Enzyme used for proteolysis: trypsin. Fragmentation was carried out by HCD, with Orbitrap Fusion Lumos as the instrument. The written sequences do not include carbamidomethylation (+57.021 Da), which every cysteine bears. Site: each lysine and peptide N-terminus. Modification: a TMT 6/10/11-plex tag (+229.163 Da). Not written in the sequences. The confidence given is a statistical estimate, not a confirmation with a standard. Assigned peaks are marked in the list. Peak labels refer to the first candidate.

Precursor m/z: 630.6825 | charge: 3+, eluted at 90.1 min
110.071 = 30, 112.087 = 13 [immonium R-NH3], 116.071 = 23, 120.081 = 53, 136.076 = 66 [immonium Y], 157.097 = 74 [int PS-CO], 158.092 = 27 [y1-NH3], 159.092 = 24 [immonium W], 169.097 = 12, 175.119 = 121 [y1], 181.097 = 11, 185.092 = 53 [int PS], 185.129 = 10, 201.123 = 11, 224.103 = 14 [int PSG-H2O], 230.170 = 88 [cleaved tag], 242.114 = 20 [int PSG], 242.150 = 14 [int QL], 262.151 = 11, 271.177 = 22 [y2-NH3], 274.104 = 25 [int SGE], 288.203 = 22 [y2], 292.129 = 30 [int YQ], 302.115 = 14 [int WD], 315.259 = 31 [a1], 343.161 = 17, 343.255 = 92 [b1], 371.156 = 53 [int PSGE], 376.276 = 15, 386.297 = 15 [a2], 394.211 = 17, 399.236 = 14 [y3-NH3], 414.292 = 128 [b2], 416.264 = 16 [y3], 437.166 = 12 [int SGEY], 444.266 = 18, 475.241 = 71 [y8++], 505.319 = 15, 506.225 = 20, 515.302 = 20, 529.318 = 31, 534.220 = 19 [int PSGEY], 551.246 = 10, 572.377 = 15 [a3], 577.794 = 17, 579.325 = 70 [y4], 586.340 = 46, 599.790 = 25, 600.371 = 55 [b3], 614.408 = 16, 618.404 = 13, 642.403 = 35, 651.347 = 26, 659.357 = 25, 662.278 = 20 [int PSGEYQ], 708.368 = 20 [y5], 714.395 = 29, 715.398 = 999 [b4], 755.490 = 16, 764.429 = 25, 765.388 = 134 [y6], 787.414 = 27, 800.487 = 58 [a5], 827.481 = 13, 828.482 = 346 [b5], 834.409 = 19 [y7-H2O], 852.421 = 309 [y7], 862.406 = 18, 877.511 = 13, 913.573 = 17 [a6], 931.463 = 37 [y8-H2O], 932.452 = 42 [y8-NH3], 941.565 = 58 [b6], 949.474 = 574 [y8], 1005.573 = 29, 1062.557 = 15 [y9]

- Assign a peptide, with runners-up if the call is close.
  LAWDLLPSGEYQLR [high]

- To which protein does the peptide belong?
  Polyphosphate kinase (ppk, Q31MX3), residues 695 to 708 (other genes whose proteins hold it: 1).

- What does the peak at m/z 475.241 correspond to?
  m/z 475.241 is due to y8++, that is, the last 8 residues (PSGEYQLR), charge 2+.

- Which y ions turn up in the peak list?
  y1, y2, y3, y4, y5, y6, y7, y8 and y9.